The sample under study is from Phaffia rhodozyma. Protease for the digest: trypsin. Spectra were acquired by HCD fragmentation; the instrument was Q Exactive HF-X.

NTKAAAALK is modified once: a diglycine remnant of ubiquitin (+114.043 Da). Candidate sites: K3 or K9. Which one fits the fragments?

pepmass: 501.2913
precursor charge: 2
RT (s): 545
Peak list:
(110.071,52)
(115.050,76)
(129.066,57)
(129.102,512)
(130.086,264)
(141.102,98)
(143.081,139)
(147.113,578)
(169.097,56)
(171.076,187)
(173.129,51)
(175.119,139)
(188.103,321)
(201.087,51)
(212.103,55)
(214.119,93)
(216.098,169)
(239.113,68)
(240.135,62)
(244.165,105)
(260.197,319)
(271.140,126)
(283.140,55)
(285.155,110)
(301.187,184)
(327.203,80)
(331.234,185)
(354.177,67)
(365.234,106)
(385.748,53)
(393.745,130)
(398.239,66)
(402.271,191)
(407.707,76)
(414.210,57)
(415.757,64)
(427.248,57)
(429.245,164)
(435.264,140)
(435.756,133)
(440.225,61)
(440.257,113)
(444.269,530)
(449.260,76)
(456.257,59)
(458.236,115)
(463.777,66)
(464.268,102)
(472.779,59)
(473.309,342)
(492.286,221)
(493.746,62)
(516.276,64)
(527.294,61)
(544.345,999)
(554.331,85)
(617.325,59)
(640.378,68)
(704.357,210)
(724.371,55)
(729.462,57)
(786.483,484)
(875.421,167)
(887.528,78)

NTK(gg)AAAALK, with K3 as the site. Localization to K3 is in line with y1+ at 147.113, y5+ at 473.309 and y6+ at 544.345; localization to K9 is not.

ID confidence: 99%
Fragment matches:
544.345: y6+
147.113: y1+
444.269: y8++
129.102: y1-H2O+
786.483: y7+
473.309: y5+
188.103: a2+
260.197: y2+
130.086: y1-NH3+
492.286: parent-H2O++
402.271: y4+
331.234: y3+
216.098: b2+
435.264: y8-H2O++
143.081: AA internal
435.756: y8-NH3++
393.745: y7++
458.236: b3+
285.155: AAAA internal
214.119: AAA internal
327.203: AAAL internal
887.528: y8+
440.225: b3-H2O+
456.257: K(gg)AAA internal
724.371: b7-H2O+